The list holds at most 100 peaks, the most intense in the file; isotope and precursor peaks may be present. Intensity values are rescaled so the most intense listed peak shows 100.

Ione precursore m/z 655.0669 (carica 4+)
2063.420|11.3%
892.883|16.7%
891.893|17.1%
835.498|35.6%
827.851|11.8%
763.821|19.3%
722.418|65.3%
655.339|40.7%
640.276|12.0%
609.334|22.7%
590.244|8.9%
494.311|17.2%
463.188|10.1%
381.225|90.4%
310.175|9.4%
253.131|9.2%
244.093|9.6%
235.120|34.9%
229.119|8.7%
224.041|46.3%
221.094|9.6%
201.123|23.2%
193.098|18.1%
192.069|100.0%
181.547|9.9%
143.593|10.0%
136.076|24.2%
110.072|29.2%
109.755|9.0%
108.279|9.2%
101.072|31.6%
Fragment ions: 381.23: y3, 494.31: y4, 609.33: y5, 722.42: y6, 835.50: y7, 763.82: b13++, 827.85: b14++, 590.24: b10-NH3++, 640.28: b11-H2O++, 201.12: internal TV, 229.12: internal LD, 235.12: internal PH, 244.09: internal DQ, 101.07: immonium Q, 110.07: immonium H, 136.08: immonium Y
Candidate peptides:
1. RGM[+15.9949]M[+15.9949]TTVHSYTNDQQILDLPHK, 0.90
PTMs: oxidation on M3 and oxidation on M4
Calculated monoisotopic mass: 2616.2425 Da
Explained intensity: 58%
Bonds covered: 7 of 21
Neutral mass: 2616.238 Da

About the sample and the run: Taxonomy: Bacillus subtilis subsp. subtilis str. 168. Recorded for this sample: strain: 168. Digestion was done with trypsin. Spectra were acquired on Q Exactive.